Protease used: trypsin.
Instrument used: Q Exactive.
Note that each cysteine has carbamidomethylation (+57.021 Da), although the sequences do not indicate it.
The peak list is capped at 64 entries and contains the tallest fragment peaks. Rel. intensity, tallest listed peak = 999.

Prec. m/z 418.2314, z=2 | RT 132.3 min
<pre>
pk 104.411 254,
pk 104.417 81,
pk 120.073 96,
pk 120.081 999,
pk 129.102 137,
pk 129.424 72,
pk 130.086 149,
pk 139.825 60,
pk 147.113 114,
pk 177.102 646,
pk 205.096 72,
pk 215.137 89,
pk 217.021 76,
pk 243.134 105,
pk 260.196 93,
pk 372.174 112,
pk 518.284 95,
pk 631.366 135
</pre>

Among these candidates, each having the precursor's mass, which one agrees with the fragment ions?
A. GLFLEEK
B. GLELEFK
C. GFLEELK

C, sequence GFLEELK.

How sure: 0.99
Ion assignments: 147.113 y1; 260.196 y2; 518.284 y4; 631.366 y5; 205.096 b2; 129.102 y1-H2O; 130.086 y1-NH3; 177.102 a2; 215.137 internal LE-CO; 243.134 internal LE; 372.174 internal LEE; 120.081 immonium F